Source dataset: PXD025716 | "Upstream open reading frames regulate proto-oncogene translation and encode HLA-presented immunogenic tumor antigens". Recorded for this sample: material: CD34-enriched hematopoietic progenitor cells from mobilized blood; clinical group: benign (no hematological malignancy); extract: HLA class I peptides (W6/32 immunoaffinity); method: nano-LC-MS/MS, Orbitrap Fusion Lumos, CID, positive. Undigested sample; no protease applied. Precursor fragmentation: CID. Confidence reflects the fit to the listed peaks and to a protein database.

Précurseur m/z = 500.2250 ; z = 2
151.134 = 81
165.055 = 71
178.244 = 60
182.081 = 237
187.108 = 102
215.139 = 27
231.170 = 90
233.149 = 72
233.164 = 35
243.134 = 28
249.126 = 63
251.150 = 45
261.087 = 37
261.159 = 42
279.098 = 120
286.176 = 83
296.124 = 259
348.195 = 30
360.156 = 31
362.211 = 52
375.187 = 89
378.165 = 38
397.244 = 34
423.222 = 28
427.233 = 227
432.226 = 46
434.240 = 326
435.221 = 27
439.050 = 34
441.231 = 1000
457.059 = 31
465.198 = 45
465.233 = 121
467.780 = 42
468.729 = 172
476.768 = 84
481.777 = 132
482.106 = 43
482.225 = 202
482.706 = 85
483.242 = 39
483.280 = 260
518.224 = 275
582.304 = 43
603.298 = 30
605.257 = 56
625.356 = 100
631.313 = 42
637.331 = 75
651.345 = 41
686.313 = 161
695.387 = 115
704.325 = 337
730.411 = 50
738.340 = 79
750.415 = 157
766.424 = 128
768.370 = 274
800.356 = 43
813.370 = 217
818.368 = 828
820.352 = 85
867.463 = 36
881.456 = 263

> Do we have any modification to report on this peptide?
No.

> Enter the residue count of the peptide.
Peptide length = 9 residues.

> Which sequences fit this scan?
{"DPFGTSVNY": 0.99}

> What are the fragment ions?
182.081 y1; 279.098 y2-NH3; 296.124 y2; 360.156 b3; 378.165 y3-NH3; 465.198 y4-NH3; 482.225 y4; 518.224 b5; 605.257 b6; 686.313 b7-H2O; 704.325 b7; 800.356 b8-H2O; 818.368 b8
Probable second peptide in the scan: SLHDAIMIV, charge 2, m/z 499.77; its peaks: 231.170 y2; 362.211 y3; 637.331 b6; 768.370 b7; 881.456 b8